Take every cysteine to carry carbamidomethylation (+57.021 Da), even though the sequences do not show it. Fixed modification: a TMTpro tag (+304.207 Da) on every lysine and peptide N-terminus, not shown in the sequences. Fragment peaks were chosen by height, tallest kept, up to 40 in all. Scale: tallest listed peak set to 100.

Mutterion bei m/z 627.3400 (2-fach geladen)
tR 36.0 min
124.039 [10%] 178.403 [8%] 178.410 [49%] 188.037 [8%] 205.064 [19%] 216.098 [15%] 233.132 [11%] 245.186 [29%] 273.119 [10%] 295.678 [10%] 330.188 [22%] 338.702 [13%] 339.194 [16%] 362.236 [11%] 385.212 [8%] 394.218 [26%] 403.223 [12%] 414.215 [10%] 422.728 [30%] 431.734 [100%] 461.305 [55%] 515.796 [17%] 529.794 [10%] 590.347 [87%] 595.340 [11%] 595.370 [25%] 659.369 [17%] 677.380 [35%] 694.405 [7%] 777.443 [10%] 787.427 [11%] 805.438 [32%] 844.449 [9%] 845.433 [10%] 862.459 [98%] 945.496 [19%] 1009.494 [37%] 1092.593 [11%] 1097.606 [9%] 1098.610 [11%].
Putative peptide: GVESQGM[Oxidation]LL (99%)
Mods: oxidation on M7; Molecular formula: C47[13C]7H93N11[15N]2O18S; Mass error: -0.3 ppm; Explained intensity: 55%; Bonds covered: 7 of 8; From protein: Tyrosine--tRNA ligase, cytoplasmic (YARS1, P54577); Protein positions: 433-441; Organism: Homo sapiens; Observed mass: 1252.665 Da; Specificity: one end was not made by the enzyme
Ion assignments:
245.186 y2
362.236 b1
461.305 b2
590.347 b3
677.380 b4
805.438 b5
862.459 b6
1009.494 b7
659.369 b4-18
787.427 b5-18
844.449 b6-18
845.433 b6-17
945.496 b7-64
777.443 a5
595.340 precursor-64^2+
205.064 int(GM[Oxidation])
216.098 int(SQ)
273.119 int(SQG)

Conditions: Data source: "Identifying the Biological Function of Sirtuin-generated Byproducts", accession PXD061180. The sample was sourced from Homo sapiens. Cleavage enzyme: trypsin. Instrument used: Orbitrap Fusion Lumos. Fragmentation used: HCD.